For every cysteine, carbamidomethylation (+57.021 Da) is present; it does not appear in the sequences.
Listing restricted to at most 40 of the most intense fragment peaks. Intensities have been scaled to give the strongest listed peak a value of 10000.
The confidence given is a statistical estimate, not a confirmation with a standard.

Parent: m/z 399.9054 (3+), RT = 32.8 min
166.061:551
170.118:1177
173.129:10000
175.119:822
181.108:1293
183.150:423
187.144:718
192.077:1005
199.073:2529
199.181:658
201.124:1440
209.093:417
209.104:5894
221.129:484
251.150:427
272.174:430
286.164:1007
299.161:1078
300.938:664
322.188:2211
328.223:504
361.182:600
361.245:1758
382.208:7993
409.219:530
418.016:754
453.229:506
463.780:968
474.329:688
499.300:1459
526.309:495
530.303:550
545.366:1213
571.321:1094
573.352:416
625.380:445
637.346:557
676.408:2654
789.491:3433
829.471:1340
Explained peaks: y2 +K[+86.0368]K 361.245 | y3 +L 474.329 | y4 +A 545.366 | y5 +M 676.408 | y6 +I 789.491 | y7^2+ +H 463.780 | y8^2+ +A 499.300 | b2 +SI 201.124 | b4 +AH 409.219 | a2 173.129 | int AH-28 181.108 | int AH 209.104 | int HI 251.150 | int IAH 322.188 | int LK[+86.0368] 328.223 | int AHIM 453.229 | int MALK[+86.0368] 530.303
Top candidate: SIAHIMALK[+86.0368]K, probability 85%
Modified residues: hydroxyisobutyrylation on K9
Formula: C54H96N14O14S
Theoretical neutral mass: 1196.6951 Da
Bonds covered: 7 of 9
Neutral mass: 1196.694 Da
Stretches of unproven order: S1-I2, K9-K10

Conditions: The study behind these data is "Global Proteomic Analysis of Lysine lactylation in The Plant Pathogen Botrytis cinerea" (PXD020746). Conditions of this sample: organism: Botrytis cinerea; strain: B05.10; material: mycelium; genotype: wild type; medium: YEPD; extract: anti-lactyllysine enriched tryptic peptides. Digest: trypsin. Setup: Q Exactive HF, HCD.